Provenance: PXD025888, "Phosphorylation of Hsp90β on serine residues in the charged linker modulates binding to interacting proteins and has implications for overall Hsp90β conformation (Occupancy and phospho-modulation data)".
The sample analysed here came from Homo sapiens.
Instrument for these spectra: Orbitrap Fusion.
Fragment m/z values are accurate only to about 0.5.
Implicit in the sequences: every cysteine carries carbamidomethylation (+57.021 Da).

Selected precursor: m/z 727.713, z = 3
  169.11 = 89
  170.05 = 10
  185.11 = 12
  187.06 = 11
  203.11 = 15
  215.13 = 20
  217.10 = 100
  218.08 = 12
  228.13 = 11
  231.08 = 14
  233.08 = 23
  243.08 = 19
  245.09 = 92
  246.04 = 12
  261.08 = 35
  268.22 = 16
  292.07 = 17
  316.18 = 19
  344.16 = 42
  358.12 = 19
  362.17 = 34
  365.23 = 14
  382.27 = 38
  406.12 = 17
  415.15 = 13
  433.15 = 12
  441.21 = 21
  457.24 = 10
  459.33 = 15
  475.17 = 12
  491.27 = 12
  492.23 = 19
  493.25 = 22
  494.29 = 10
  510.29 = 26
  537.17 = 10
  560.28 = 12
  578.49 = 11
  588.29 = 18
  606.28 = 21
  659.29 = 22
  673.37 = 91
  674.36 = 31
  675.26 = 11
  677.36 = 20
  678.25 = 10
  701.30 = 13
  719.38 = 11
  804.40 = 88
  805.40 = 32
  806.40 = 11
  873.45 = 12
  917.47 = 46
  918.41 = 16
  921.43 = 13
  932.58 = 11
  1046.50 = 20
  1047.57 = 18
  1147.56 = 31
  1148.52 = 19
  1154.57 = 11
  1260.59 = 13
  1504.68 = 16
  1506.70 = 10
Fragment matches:
217.10	a2
245.09	b2
673.37	y5
804.40	y6
917.47	y7
382.27	y3
805.40	y6 isotope
674.36	y5 isotope
1147.56	y9
510.29	y4
493.25	y4-NH3
659.29	b6-H2O
1046.50	y8
677.36	b6
1148.52	y9 isotope
316.18	b3
492.23	y4-H2O
918.41	y7 isotope
268.22	y2
1504.68	y12
459.33	y7^2+
365.23	y3-NH3
921.43	b8
1260.59	y10
678.25	b6 isotope
494.29	y4-NH3 isotope
Putative IDs:
1. LMAPYTPFLTELMYQNLK[+8.0142] (confidence 99%)
Mods: a heavy SILAC label on K18
Formula: C96[13C]6H157N19[15N]2O27S2
Calculated mass: 2180.1141 Da
Bond coverage: 12 of 17
Protein match: Isoleucine--tRNA ligase, cytoplasmic (IARS1, P41252)
Order not shown by the fragments: L1-M2, P4-T6, P7-F8, L17-K18